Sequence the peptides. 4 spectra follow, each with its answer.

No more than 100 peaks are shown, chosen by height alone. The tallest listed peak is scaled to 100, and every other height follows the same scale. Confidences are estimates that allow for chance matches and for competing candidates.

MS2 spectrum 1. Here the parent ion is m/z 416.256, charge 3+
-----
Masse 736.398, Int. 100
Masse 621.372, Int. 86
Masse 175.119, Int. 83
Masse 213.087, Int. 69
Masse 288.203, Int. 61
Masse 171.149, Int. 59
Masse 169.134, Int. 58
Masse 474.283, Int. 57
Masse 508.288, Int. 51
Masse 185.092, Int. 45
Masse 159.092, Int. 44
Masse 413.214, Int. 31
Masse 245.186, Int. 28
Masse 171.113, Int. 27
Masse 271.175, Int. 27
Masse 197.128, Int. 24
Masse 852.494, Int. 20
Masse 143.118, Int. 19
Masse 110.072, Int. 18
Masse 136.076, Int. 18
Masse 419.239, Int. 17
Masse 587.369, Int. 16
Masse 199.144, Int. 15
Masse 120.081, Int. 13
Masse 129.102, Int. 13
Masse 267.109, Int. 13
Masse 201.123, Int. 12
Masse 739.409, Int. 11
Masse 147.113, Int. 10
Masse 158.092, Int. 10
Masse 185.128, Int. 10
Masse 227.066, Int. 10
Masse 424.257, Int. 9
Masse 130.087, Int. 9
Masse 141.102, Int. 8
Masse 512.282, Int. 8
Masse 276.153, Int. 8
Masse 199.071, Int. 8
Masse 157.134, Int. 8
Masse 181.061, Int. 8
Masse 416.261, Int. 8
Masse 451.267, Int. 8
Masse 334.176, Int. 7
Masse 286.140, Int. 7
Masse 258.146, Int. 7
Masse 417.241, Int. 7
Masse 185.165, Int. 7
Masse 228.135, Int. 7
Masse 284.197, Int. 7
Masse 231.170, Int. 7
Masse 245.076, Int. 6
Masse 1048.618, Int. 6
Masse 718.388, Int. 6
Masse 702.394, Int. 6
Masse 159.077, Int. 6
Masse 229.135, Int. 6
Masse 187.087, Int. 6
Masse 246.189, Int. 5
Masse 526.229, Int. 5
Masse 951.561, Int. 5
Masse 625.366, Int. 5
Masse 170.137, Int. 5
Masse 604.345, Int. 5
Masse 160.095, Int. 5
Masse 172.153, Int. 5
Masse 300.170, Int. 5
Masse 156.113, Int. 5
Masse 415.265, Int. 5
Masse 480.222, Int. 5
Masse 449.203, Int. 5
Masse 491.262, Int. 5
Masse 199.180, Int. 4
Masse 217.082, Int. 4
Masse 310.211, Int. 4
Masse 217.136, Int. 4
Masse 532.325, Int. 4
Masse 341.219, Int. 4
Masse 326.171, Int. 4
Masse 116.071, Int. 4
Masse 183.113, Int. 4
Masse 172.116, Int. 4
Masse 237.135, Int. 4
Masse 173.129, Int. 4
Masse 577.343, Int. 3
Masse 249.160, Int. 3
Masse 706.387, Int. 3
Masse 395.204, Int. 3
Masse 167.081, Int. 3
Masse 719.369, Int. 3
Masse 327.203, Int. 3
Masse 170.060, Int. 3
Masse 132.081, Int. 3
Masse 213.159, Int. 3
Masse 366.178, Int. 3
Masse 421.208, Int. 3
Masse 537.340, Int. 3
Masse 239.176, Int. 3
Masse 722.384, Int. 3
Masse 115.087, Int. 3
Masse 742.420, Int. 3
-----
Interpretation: VVPVLNLVHEK (0.99)
Share of listed intensity explained: 17%
Taxon: Spodoptera frugiperda
Neutral mass: 1245.746 Da
Peak assignments: 147.113 y1, 276.153 y2, 413.214 y3, 512.282 y4, 625.366 y5, 739.409 y6, 852.494 y7, 951.561 y8, 1048.618 y9, 199.144 b2, 129.102 y1-H2O, 130.087 y1-NH3, 258.146 y2-H2O, 395.204 y3-H2O, 722.384 y6-NH3, 171.149 a2, 110.072 immonium H, 172.153 a2 iso1

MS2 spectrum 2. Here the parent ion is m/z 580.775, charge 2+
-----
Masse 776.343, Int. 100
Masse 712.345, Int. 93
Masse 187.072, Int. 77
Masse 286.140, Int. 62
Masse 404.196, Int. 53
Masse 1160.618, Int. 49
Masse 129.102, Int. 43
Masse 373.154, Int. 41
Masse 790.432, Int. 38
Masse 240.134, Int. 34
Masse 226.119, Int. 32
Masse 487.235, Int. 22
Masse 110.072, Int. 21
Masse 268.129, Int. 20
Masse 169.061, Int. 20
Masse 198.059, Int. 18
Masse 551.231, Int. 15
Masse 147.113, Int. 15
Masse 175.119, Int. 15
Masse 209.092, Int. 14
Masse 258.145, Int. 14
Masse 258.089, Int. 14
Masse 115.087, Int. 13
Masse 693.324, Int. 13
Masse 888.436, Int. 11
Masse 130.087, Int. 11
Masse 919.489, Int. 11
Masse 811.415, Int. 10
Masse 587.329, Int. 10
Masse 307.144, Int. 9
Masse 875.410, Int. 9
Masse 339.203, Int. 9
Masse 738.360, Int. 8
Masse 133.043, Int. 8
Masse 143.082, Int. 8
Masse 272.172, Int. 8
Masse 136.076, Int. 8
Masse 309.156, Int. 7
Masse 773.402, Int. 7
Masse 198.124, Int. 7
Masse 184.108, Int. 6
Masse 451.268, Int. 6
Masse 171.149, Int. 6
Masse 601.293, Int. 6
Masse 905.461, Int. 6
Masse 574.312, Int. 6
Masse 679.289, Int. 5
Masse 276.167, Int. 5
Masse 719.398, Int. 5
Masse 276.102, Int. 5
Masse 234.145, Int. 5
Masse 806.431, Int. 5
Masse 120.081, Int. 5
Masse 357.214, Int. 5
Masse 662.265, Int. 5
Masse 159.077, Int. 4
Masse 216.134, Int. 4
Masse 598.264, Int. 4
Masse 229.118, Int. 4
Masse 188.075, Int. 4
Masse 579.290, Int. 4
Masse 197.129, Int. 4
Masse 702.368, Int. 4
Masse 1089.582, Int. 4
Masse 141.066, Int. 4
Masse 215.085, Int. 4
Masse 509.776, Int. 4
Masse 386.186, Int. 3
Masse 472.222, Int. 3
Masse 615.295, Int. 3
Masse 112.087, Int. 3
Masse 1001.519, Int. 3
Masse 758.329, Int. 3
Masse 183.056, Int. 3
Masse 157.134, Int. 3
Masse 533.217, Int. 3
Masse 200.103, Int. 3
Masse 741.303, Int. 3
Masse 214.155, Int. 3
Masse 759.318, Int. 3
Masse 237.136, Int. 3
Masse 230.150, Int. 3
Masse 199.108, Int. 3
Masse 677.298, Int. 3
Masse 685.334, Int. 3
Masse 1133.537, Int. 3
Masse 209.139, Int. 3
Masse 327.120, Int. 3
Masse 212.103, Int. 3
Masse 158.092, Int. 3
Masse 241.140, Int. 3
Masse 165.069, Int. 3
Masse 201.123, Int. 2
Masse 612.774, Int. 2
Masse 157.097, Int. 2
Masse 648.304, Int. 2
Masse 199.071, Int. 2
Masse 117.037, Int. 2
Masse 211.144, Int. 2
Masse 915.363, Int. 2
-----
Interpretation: EGVVPQM[+15.9949]PC[+57.0215]K (0.99)
Share of listed intensity explained: 55%
Taxon: Spodoptera frugiperda
Neutral mass: 1159.535 Da
Peak assignments: 147.113 y1, 307.144 y2, 404.196 y3, 551.231 y4, 679.289 y5, 776.343 y6, 875.410 y7, 187.072 b2, 286.140 b3, 129.102 y1-H2O, 130.087 y1-NH3, 386.186 y3-H2O, 487.235 y4-CH4SO, 533.217 y4-H2O, 615.295 y5-CH4SO, 662.265 y5-NH3, 712.345 y6-CH4SO, 759.318 y6-NH3, 811.415 y7-CH4SO, 169.061 b2-H2O, 268.129 b3-H2O, 159.077 a2, 258.145 a3, 373.154 internal-PQM[+15.9949], 472.222 internal-VPQM[+15.9949], 133.043 immonium C(cam), 188.075 b2 iso1

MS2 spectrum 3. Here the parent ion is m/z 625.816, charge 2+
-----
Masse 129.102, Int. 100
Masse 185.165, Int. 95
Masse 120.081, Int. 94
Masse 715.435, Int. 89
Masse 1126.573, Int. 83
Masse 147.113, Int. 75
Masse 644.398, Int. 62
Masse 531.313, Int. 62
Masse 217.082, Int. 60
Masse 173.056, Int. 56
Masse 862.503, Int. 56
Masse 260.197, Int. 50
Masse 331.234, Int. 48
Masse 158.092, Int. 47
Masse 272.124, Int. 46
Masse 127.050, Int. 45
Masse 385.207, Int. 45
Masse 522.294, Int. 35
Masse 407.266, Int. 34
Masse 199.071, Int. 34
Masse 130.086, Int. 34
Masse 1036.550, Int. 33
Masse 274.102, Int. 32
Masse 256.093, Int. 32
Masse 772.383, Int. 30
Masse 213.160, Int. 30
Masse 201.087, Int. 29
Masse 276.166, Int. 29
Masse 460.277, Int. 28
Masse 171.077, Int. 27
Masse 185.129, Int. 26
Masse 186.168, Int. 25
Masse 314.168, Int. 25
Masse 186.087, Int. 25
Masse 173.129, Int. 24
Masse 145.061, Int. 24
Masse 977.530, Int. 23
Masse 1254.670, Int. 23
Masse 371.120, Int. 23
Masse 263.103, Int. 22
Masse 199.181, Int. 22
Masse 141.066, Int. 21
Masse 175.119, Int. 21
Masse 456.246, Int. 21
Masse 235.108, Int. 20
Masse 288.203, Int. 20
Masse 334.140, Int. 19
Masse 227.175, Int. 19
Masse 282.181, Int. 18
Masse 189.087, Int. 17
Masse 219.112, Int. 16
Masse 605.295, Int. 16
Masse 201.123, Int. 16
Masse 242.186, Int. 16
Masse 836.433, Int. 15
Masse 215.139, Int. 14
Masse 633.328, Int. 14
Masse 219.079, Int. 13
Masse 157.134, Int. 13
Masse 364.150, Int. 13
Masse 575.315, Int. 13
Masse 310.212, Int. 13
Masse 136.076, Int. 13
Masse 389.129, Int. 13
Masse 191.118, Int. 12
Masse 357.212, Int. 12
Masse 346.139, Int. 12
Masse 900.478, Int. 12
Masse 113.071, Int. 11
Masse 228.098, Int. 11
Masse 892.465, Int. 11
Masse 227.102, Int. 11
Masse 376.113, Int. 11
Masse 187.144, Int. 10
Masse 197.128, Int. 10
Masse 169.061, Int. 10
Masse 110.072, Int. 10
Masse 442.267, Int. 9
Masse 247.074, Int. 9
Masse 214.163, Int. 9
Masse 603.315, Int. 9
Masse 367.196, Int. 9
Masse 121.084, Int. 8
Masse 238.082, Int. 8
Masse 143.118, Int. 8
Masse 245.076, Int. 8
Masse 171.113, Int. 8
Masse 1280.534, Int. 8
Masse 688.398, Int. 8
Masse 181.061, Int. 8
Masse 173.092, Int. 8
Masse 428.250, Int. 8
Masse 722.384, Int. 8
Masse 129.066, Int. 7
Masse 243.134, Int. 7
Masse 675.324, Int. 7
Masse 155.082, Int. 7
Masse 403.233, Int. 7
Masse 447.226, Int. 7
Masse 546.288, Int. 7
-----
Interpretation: GDTDFALAEALK (0.99)
Share of listed intensity explained: 45%
Taxon: Spodoptera frugiperda
Neutral mass: 1249.617 Da
Peak assignments: 147.113 y1, 260.197 y2, 331.234 y3, 460.277 y4, 531.313 y5, 644.398 y6, 715.435 y7, 862.503 y8, 977.530 y9, 173.056 b2, 274.102 b3, 389.129 b4, 129.102 y1-H2O, 130.086 y1-NH3, 242.186 y2-H2O, 442.267 y4-H2O, 256.093 b3-H2O, 371.120 b4-H2O, 145.061 a2, 272.124 internal-AEA, 314.168 internal-LAE, 334.140 internal-DFA, 346.139 internal-TDF-H2O, 364.150 internal-TDF, 385.207 internal-ALAE, 403.233 internal-FALA, 447.226 internal-DFAL, 120.081 immonium F, 121.084 immonium F iso1

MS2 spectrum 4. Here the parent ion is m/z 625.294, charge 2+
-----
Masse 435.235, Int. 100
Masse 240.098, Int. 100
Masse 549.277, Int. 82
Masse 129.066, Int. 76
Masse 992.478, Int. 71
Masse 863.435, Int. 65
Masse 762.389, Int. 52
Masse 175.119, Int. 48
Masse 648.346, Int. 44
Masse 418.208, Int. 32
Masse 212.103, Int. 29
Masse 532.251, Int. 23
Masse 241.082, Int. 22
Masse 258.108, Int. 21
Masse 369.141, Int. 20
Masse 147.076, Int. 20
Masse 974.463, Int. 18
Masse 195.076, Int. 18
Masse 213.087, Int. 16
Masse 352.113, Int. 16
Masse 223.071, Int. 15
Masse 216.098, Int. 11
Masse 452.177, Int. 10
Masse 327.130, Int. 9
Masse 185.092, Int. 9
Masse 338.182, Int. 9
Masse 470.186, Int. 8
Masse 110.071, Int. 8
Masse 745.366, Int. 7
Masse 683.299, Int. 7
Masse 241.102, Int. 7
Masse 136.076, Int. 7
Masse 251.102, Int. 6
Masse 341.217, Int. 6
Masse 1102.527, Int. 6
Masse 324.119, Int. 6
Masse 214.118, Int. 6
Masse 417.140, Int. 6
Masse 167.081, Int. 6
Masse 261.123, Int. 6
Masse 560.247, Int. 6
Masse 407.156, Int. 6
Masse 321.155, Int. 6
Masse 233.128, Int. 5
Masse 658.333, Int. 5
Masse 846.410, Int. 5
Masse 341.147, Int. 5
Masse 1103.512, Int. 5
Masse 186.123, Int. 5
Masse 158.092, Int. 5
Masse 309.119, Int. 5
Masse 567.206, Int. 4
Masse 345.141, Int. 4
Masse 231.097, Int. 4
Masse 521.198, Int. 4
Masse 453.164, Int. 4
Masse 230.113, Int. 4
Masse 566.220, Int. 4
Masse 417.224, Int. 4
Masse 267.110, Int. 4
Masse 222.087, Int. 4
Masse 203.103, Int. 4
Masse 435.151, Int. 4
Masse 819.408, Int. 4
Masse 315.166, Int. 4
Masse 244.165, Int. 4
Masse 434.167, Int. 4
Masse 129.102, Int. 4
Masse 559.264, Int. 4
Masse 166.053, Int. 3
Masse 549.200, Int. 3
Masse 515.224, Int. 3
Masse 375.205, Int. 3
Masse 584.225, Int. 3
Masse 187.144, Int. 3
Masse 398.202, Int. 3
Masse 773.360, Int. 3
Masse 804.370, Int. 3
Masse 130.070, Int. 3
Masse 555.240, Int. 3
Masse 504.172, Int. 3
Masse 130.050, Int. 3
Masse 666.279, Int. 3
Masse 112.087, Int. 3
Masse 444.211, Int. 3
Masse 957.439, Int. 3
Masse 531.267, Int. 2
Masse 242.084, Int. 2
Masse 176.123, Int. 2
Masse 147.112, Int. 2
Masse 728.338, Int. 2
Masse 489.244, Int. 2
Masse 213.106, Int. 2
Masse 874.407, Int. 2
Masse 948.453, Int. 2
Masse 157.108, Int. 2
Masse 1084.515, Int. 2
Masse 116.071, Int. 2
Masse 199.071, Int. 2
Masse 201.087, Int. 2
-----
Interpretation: EQETNVNPYR (0.99)
Share of listed intensity explained: 73%
Neutral mass: 1248.573 Da
Peak assignments: 175.119 y1, 338.182 y2, 435.235 y3, 549.277 y4, 648.346 y5, 762.389 y6, 863.435 y7, 992.478 y8, 258.108 b2, 157.108 y1-H2O, 158.092 y1-NH3, 321.155 y2-NH3, 417.224 y3-H2O, 418.208 y3-NH3, 531.267 y4-H2O, 532.251 y4-NH3, 745.366 y6-NH3, 846.410 y7-NH3, 974.463 y8-H2O, 1102.527 y9-H2O, 1103.512 y9-NH3, 240.098 b2-H2O, 241.082 b2-NH3, 369.141 b3-H2O, 470.186 b4-H2O, 584.225 b5-H2O, 683.299 b6-H2O, 230.113 a2, 186.123 internal-NV-CO, 203.103 internal-ET-CO, 212.103 internal-NP, 213.087 internal-ET-H2O, 214.118 internal-NV, 216.098 internal-TN, 231.097 internal-ET, 233.128 internal-PY-CO, 261.123 internal-PY, 315.166 internal-TNV, 327.130 internal-ETN-H2O, 345.141 internal-ETN, 444.211 internal-ETNV, 112.087 immonium R-NH3, 136.076 immonium Y, 176.123 y1 iso1, 213.106 internal-NP iso1, 241.102 b2-H2O iso1, 242.084 b2-NH3 iso1

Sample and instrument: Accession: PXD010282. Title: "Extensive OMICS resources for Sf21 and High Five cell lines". Organisms in this study: Spodoptera frugiperda and Trichoplusia ni. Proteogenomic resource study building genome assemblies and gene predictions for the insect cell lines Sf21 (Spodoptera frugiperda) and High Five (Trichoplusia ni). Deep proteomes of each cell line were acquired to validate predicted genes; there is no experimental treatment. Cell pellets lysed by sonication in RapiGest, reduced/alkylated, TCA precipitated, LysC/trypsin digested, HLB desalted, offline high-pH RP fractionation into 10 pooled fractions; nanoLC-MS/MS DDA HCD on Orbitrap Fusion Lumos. Proteins were proteolysed with trypsin. Processing: isotope clusters collapsed and converted to charge 1; other peaks left as measured.